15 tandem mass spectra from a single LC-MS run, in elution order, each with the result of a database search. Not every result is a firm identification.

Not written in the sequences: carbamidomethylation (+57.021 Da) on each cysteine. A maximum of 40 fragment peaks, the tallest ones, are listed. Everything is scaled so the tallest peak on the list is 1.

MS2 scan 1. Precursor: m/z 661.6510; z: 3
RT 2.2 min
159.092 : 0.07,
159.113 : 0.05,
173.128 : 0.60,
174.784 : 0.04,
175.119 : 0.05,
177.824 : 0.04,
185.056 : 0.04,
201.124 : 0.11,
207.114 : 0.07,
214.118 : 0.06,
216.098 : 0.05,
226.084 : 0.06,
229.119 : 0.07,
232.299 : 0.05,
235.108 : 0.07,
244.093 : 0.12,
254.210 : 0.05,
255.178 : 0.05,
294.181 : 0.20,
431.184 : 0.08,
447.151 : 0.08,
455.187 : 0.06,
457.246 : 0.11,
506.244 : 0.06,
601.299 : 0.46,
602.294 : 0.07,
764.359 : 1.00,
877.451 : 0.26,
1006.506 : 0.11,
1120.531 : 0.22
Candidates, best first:
  SLDDFSVVNEIYGSYFK [99%]
Elemental formula: C92H131N19O30
Calculated mass: 1981.9309 Da
Precursor neutral mass: 1981.931 Da
Order not shown by the fragments: S1-L2, F5-V7, I11-Y12, G13-S14, F16-K17
Peak annotations:
173.128	a2
201.124	b2
207.114	internal FS-CO
214.118	internal VN
216.098	internal NE-CO
226.084	internal NE-H2O
229.119	internal LD
235.108	internal FS
244.093	internal NE
294.181	y2
431.184	b4
457.246	y3
601.299	y5
764.359	b7
877.451	y7
1006.506	y8
1120.531	y9

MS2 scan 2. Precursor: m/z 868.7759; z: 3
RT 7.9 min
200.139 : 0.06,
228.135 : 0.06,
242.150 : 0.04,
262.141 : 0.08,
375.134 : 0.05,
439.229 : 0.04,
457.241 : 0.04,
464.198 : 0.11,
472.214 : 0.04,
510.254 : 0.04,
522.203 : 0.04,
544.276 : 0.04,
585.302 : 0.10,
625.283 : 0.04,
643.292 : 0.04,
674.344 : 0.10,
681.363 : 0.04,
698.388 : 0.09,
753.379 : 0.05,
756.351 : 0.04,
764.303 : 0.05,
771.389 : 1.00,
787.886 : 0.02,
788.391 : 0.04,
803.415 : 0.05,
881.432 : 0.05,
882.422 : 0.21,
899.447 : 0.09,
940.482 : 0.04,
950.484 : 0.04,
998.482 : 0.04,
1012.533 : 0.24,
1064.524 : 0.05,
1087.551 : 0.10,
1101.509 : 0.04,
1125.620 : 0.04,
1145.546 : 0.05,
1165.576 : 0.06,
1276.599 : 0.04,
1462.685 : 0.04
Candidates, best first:
  INTQTIRDFM[Oxidation]ENIIQPPISDDK [70%]
  INTQTIRNFM[Oxidation]ENIIQPPISDDK via the M+1 peak [20%]
Precursor neutral mass: 2603.306 Da
Peak annotations (top candidate):
200.139	a2
228.135	b2
242.150	internal IQ
262.141	y2
439.229	b4-H2O
457.241	b4
464.198	y4
510.254	internal PPISD
625.283	internal PPISDD
674.344	y6
753.379	y7-H2O
771.389	y7
787.886	b13-H2O 2+
788.391	b13-H2O 2+ M+1
881.432	y8-H2O
882.422	y8-NH3
899.447	y8
1012.533	y9
1125.620	y10

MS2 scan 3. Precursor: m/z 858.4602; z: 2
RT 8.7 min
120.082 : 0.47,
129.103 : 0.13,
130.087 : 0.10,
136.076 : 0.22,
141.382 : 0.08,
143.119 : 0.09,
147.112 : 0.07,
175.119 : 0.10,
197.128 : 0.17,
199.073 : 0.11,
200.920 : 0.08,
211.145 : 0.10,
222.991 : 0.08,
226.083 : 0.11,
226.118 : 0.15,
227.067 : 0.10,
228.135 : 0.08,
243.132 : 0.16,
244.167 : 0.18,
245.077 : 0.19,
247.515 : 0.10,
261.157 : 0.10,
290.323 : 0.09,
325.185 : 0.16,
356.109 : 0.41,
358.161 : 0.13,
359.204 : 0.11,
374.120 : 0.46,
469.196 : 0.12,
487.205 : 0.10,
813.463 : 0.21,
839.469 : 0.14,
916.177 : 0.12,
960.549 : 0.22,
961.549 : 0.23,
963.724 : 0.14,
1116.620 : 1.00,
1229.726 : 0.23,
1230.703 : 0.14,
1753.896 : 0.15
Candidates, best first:
  EDELLGVFVLEDLPK [99%]
Elemental formula: C79H126N16O26
Calculated mass: 1714.9029 Da
Precursor neutral mass: 1714.906 Da
Order not shown by the fragments: E1-D2, G6-V7, V9-L13
Peak annotations:
120.082	imm. F
129.103	y1-H2O
130.087	y1-NH3
147.112	y1
211.145	internal LP
227.067	b2-H2O
243.132	internal EL
244.167	y2
245.077	b2
356.109	b3-H2O
358.161	internal DEL
374.120	b3
469.196	b4-H2O
487.205	b4
813.463	y7
960.549	y8
961.549	y8 M+1
1116.620	y10
1229.726	y11

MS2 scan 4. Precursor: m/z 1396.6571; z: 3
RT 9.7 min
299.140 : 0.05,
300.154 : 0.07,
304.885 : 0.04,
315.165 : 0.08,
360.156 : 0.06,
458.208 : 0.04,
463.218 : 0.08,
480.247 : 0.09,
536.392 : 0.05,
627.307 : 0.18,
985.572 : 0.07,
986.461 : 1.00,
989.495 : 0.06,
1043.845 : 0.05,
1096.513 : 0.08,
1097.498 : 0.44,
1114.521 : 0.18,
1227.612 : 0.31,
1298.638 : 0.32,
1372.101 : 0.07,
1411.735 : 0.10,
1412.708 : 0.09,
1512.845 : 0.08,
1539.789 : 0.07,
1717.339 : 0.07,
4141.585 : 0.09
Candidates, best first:
  AVEYYNQNEAGTLSYHSLSGNTETFLAIQPFDFFEGK [90%]
Elemental formula: C191H271N45O62
Calculated mass: 4186.9436 Da
Precursor neutral mass: 4186.949 Da
Order not shown by the fragments: A1-E3, Y5-F25, P30-D32, F34-K37
Peak annotations:
300.154	b3
315.165	y3-H2O
360.156	internal PFD
463.218	b4
480.247	y4
627.307	y5
986.461	y8
1096.513	y9-H2O
1097.498	y9-NH3
1114.521	y9
1227.612	y10
1298.638	y11
1411.735	y12

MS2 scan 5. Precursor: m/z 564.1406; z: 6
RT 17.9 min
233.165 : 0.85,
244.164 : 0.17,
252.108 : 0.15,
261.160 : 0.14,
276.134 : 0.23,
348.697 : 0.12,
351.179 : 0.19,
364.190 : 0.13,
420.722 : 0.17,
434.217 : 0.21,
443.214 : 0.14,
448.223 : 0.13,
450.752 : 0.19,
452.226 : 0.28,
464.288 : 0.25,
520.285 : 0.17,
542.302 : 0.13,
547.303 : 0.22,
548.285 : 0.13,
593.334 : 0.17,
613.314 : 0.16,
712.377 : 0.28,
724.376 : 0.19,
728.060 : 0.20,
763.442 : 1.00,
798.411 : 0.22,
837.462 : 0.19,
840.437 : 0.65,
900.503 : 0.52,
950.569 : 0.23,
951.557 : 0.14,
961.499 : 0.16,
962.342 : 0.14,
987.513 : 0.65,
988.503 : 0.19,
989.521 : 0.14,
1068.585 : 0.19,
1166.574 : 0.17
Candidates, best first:
  VNHTIFQFLVNVGIRTNIFEHHGIEFGIK [90%]
Elemental formula: C158H239N43O40
Calculated mass: 3378.7989 Da
Precursor neutral mass: 3378.800 Da
Order not shown by the fragments: V1-H3, I5-F6, L9-H21, G23-I24, F26-K29
Peak annotations:
233.165	internal IF-CO
252.108	internal NH
261.160	internal IF
276.134	internal FQ
351.179	b3
420.722	b7 2+
434.217	b4-H2O
450.752	y8 2+
452.226	b4
464.288	y4
547.303	b5-H2O
548.285	b5-NH3
593.334	y5
712.377	b6
763.442	y7
840.437	b7
900.503	y8
987.513	b8

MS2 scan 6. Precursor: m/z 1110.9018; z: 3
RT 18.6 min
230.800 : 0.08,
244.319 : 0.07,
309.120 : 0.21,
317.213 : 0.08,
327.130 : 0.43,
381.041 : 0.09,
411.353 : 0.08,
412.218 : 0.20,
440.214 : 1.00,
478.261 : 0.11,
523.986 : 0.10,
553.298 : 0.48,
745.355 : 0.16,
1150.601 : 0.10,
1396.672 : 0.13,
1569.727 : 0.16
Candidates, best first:
  [Gln->pyro-Glu]-QSQIILPASLFNDPQLNTDGFQQLQTTTTK [60%]
  something else [40%]
Precursor neutral mass: 3329.684 Da
Peak annotations:
309.120	b3-H2O
327.130	b3
412.218	a4
440.214	b4
553.298	b5

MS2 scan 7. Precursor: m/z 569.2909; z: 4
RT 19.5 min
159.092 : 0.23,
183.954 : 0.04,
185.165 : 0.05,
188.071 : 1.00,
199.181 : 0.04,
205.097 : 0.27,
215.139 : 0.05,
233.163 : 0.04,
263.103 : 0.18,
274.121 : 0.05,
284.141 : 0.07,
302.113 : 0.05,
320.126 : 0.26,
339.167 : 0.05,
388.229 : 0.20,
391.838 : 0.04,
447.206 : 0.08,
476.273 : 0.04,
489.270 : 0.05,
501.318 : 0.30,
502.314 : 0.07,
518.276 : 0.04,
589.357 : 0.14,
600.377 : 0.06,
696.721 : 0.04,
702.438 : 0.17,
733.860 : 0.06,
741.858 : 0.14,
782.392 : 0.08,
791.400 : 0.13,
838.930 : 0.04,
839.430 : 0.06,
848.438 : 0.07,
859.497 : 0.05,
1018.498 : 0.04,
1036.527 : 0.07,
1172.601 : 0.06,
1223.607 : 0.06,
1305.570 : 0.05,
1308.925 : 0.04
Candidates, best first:
  ETKPKPSHMPWYVLIFDW [90%]
Elemental formula: C111H156N24O26S
Calculated mass: 2273.1343 Da
Precursor neutral mass: 2273.134 Da
Order not shown by the fragments: E1-M9, P10-Y12, L14-F16
Peak annotations:
159.092	imm. W
205.097	y1
302.113	y2-H2O
320.126	y2
447.206	internal PWY
489.270	internal LIFD
741.858	b12 2+
782.392	b13-H2O 2+
791.400	b13 2+
838.930	b14-H2O 2+
839.430	b14-NH3 2+
1036.527	b9

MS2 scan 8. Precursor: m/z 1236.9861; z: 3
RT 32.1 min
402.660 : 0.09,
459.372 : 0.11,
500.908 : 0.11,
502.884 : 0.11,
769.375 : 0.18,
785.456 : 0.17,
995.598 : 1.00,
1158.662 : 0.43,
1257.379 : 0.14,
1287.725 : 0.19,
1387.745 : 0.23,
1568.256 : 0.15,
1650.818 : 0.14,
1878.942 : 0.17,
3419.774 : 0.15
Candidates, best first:
  LLAEAFDHFVEHQLINPTFVTQYPIEISPLAR [60%]
  something else [40%]
Precursor neutral mass: 3707.936 Da
Peak annotations:
769.375	b13 2+
785.456	y7
995.598	y9
1158.662	y10
1387.745	y12
1650.818	b14

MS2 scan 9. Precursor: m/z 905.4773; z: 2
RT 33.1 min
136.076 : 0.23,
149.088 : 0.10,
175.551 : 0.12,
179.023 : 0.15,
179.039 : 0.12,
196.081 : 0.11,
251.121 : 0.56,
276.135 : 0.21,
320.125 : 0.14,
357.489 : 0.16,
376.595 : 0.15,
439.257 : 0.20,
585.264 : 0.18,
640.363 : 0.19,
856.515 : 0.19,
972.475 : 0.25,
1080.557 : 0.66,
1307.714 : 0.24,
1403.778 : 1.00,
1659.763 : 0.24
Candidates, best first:
  MFQPLLDAFIESASIK [60%]
  something else [40%]
Precursor neutral mass: 1808.940 Da
Peak annotations:
251.121	a2
276.135	internal FQ
439.257	internal PLLD
1080.557	y10
1403.778	y13

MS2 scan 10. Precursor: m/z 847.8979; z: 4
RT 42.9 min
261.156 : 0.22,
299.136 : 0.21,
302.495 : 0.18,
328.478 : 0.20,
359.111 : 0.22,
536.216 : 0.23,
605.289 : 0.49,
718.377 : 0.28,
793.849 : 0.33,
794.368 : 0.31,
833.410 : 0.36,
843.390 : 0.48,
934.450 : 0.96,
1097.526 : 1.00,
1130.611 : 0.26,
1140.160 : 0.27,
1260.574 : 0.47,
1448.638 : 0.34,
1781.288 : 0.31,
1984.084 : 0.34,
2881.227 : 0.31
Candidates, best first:
  KFAYSHYDEVSQMVIAATSYYTDINTENK [90%]
Elemental formula: C151H222N36O51S
Calculated mass: 3387.5605 Da
Precursor neutral mass: 3387.562 Da
Order not shown by the fragments: K1-M13, I15-A17, T18-S19, N25-E27, N28-K29
Peak annotations:
261.156	y2
605.289	y5
718.377	y6
793.849	b13 2+
833.410	y7
843.390	b14 2+
934.450	y8
1097.526	y9
1260.574	y10
1448.638	y12

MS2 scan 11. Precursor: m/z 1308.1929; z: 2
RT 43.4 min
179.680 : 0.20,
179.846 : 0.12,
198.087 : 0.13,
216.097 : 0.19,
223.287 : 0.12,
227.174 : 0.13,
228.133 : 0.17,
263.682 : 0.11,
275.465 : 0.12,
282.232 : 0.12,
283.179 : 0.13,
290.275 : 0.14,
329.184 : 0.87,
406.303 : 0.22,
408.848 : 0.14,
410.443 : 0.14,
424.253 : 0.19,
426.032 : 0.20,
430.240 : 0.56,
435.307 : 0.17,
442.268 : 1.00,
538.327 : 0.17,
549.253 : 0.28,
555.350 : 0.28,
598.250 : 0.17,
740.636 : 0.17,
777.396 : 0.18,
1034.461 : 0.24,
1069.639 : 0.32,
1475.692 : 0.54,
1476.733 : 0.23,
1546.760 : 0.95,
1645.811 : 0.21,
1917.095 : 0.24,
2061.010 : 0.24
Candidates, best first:
  NTILILTSNVASGALLEENLSEADK [90%]
Elemental formula: C112H191N29O42
Calculated mass: 2614.3701 Da
Precursor neutral mass: 2614.371 Da
Order not shown by the fragments: N1-T2, L6-N9, A11-L16, E17-L20, S21-K25
Peak annotations:
198.087	b2-H2O
216.097	b2
227.174	internal IL
228.133	internal NL
329.184	b3
424.253	b4-H2O
442.268	b4
538.327	b5-NH3
549.253	y5
555.350	b5
1034.461	y9
1069.639	b10
1546.760	y15
1645.811	y16
2061.010	y20

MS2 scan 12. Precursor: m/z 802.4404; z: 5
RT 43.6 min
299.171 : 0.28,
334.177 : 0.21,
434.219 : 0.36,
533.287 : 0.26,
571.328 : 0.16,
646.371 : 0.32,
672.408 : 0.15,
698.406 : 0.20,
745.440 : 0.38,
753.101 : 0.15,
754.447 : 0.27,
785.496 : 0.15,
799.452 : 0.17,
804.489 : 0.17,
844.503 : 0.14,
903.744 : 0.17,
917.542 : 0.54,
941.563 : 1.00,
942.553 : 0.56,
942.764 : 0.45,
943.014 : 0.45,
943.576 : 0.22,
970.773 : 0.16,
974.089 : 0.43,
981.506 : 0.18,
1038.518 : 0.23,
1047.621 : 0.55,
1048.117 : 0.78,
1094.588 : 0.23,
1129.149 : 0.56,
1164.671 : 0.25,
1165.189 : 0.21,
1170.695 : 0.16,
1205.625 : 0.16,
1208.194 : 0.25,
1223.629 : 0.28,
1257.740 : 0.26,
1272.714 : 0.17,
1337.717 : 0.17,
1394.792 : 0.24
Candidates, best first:
  IQGVVITHGTDTLEESAYFLNLVLHSTKPVVLVGAMR [99%]
Elemental formula: C181H295N47O53S
Calculated mass: 4007.1554 Da
Precursor neutral mass: 4007.166 Da
Order not shown by the fragments: I1-G3, V4-E14, N21-V23, T27-K28, G34-R37
Peak annotations:
299.171	b3
434.219	y4
533.287	y5
646.371	y6
745.440	y7
753.101	y20 3+
754.447	y14 2+
844.503	y8
917.542	y17 2+
941.563	y9
974.089	y18 2+
1047.621	y19 2+
1048.117	y19 2+ M+1
1129.149	y20 2+
1164.671	y21 2+
1170.695	y11
1205.625	b12-NH3
1208.194	y22 2+
1257.740	y12
1272.714	y23 2+
1394.792	y13

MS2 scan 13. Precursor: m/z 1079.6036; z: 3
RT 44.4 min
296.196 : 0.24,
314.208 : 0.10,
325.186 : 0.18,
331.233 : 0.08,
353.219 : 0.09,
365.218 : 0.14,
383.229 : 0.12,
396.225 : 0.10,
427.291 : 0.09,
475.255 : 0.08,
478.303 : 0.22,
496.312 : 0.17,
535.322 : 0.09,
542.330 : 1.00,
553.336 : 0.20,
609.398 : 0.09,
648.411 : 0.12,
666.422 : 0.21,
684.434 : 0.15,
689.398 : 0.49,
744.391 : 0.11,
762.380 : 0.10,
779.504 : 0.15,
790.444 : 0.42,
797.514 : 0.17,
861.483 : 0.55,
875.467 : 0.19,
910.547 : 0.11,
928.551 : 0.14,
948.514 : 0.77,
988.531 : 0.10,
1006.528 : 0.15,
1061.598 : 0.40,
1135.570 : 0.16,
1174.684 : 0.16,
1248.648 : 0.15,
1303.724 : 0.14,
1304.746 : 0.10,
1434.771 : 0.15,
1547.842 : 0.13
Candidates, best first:
  LSIISLGIMPYITSSIIMELLSATFPNLAK [99%]
Elemental formula: C150H250N32O42S2
Calculated mass: 3235.7852 Da
Precursor neutral mass: 3235.789 Da
Order not shown by the fragments: L1-I3, S5-G7, P10-I16, P26-N27, L28-K30
Peak annotations:
296.196	b3-H2O
314.208	b3
325.186	internal PNL
331.233	y3
396.225	internal PNLA
427.291	b4
475.255	internal PYIT
496.312	b5-H2O
542.330	y5
609.398	b6-H2O
666.422	b7-H2O
684.434	b7
689.398	y6
779.504	b8-H2O
790.444	y7
797.514	b8
861.483	y8
910.547	b9-H2O
928.551	b9
948.514	y9
1061.598	y10
1174.684	y11
1303.724	y12
1434.771	y13
1547.842	y14

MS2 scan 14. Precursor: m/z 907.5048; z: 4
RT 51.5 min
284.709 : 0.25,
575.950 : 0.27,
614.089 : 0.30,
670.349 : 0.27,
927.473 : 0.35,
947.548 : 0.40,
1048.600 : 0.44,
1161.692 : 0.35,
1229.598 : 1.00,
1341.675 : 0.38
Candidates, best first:
  VLGITEGDWWAIIWLAWGVLWLTAFIENILK [60%]
  something else [40%]
Precursor neutral mass: 3625.990 Da
Peak annotations:
947.548	y8
1048.600	y9
1161.692	y10
1341.675	b12

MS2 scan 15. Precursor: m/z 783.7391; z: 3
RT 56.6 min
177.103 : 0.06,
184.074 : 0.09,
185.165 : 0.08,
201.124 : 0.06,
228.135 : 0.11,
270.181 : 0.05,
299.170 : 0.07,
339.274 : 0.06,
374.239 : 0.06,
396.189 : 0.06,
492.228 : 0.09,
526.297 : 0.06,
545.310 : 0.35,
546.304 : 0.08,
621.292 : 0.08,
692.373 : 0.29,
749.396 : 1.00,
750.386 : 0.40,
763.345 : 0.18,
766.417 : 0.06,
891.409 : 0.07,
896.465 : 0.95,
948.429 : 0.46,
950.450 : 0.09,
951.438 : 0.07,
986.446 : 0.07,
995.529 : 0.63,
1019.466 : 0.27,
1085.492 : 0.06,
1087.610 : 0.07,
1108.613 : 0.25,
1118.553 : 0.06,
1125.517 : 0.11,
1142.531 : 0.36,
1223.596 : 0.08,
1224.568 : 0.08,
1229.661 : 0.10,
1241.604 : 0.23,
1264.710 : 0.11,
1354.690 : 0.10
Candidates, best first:
  GVAANLEEDSVGVIVFGFGNNIK [99%]
Elemental formula: C105H165N27O34
Calculated mass: 2348.2012 Da
Precursor neutral mass: 2348.195 Da
Order not shown by the fragments: G1-A3, N5-L6, E7-S10, G19-N20, N21-K23
Peak annotations:
228.135	b3
270.181	internal GVI
299.170	b4
374.239	y3
396.189	b5-NH3
526.297	b6
545.310	y5
546.304	y10-NH3 2+
692.373	y6
749.396	y7
896.465	y8
986.446	b10
995.529	y9
1108.613	y10
1125.517	b12-NH3
1142.531	b12
1223.596	b13-H2O
1224.568	b13-NH3
1241.604	b13
1264.710	y12
1354.690	b14

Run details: Conditions of this sample: organism: Helicobacter pylori. Proteolysis was carried out with trypsin.